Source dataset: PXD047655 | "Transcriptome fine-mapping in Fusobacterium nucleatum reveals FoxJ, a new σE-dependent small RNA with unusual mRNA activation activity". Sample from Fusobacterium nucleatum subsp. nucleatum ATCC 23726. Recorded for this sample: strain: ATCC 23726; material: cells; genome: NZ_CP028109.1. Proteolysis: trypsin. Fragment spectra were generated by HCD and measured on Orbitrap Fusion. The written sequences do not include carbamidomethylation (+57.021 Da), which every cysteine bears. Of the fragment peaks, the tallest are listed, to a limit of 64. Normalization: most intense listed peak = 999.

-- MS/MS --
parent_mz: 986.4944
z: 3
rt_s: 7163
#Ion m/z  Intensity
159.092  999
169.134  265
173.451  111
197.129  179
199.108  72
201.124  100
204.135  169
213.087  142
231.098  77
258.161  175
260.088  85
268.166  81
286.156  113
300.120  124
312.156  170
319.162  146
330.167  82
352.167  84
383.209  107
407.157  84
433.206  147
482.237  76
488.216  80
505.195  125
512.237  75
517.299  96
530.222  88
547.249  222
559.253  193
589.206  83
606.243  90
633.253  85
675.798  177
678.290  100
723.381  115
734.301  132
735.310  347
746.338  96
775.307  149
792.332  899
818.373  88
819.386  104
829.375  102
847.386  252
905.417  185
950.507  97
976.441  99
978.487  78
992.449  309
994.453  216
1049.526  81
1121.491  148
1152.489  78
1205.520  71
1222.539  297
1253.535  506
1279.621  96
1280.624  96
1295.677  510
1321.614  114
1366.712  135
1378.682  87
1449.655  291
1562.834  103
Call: GFDPAAPDVEAPDLPVAPTFNIQLGSYR [good, 90%]
Molecular formula: C135H201N33O42; Explained intensity: 12%; Backbone bonds with an ion: 8 of 27; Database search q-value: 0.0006
Peak labels:
m/z 482.24: y4
m/z 488.22: b5
m/z 559.25: b6
m/z 723.38: y6
m/z 950.51: y8
m/z 1295.68: y11
m/z 1366.71: y12
m/z 1562.83: y14
Apparently also in the isolation window: TPEYDQLFSGDPVWVTESIGGMNNDGK [z=3] - b2 199.11, y2 204.14, y3 319.16, y4 433.21, y5 547.25, b5 606.24, y6 678.29, b6 734.30, y7 735.31, y8 792.33, b7 847.39, y9 905.42, y10 992.45, b8 994.45, y11 1121.49, y12 1222.54, b11 1253.54, y13 1321.61, b13 1449.66